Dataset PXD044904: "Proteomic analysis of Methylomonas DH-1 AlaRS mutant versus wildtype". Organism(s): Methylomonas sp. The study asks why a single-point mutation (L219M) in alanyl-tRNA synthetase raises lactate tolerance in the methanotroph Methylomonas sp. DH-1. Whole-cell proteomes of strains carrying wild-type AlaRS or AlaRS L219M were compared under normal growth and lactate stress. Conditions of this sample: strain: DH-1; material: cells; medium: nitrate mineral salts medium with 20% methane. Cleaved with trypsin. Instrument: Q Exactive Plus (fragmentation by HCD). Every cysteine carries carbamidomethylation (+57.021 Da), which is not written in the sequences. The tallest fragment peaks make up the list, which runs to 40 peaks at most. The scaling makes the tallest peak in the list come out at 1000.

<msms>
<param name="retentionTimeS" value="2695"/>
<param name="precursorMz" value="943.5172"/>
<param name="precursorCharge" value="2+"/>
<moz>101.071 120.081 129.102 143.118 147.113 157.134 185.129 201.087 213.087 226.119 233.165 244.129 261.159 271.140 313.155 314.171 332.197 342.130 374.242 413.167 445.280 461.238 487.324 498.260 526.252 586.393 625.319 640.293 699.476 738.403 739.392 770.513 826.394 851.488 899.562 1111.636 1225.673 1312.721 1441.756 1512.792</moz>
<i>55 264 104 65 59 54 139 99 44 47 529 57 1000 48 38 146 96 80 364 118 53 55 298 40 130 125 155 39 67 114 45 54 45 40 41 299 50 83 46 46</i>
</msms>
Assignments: y1 +K (147.113), y4 +LLN (487.324), y5 +V (586.393), y6 +L (699.476), y7 +A (770.513), y8 +E (899.562), y10 +PD (1111.636), y11 +N (1225.673), y12 +S (1312.721), y13 +E (1441.756), b2 +LF (261.159), b3 +L (374.242), b4 +A (445.280), b14 (1512.792), y1-18 (129.102), y2-17 (244.129), a2 (233.165), int LA-28 (157.134), int LA (185.129), int AE (201.087), int PD (213.087), int LAE (314.171), int FLA (332.197), int PDE (342.130), int PDEA (413.167), int FLAE (461.238), int PDEAL (526.252), int PDEALV (625.319), F immonium (120.081)
Call: LFLAESNPDEALVLLNK (very strong, 99%)
Modified residues: none
Mass error: +0.1 ppm
Backbone bonds with an ion: 13 of 16
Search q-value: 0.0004
Observed mass: 1885.020 Da
Order not fixed by the main ion series: L1-F2, P8-D9, L15-N16